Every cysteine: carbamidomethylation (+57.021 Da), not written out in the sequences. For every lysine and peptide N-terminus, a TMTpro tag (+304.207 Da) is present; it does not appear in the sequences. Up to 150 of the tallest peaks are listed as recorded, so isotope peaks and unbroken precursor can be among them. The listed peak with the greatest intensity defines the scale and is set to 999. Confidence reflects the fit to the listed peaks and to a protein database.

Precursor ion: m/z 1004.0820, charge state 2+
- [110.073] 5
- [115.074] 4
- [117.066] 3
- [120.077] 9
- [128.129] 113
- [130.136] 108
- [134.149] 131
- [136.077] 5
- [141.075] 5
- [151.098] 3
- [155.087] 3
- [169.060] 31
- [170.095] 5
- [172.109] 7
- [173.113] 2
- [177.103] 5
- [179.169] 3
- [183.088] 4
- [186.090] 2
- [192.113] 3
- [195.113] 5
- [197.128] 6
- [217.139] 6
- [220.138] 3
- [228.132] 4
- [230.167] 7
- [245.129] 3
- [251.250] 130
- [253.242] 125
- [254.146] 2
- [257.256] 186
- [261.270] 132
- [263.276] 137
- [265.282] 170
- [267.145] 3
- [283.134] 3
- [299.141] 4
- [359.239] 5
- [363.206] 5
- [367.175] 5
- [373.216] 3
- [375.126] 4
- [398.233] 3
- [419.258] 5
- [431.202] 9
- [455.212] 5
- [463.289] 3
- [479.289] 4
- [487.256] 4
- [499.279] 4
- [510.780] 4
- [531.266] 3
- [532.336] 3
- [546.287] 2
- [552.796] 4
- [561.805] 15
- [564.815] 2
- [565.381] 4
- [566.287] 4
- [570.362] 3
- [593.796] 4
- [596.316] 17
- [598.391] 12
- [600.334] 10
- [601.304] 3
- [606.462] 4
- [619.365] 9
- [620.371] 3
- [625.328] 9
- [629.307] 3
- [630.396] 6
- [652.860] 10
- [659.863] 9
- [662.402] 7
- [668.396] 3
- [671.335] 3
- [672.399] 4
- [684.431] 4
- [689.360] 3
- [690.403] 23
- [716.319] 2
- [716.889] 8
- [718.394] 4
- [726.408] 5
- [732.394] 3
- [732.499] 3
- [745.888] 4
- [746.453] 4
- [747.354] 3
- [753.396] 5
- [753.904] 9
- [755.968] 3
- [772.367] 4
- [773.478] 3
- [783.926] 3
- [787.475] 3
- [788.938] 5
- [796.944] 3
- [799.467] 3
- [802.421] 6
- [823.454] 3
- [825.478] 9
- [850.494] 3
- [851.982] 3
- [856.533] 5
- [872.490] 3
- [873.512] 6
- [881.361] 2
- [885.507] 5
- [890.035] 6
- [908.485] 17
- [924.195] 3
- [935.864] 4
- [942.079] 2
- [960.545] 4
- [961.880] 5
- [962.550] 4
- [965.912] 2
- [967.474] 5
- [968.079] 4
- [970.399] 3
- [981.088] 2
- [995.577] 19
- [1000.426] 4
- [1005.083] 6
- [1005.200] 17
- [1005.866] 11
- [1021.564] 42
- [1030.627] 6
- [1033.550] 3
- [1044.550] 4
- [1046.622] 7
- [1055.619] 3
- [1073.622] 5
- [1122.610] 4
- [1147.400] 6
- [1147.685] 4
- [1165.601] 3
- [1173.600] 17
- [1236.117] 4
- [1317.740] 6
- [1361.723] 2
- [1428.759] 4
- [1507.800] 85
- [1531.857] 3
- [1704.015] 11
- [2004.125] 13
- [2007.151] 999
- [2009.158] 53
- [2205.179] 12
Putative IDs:
1. NLSAPFISQFFK (low, 60%)
2. something else (low, 40%)
Peak identities: 128.129 tag reporter; 130.136 tag reporter; 134.149 tag reporter; 419.258 b1; 532.336 b2; 598.391 y2; 619.365 b3; 620.371 b3+i; 672.399 b4-H2O; 690.403 b4; 787.475 b5; 873.512 y4; 960.545 y5; 995.577 precursor-NH3^2; 1055.619 y6-H2O; 1073.622 y6; 1317.740 y8; 2007.151 precursor

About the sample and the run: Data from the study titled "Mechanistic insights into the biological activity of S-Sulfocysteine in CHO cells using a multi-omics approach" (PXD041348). The sample was taken from Cricetulus griseus. The sample: run type: fraction series; strain: CHO-K1 GS; material: cells; extract: tryptic peptides, high pH reversed-phase fraction; fraction: fraction 4. Enzyme: trypsin. Source instrument: timsTOF Pro.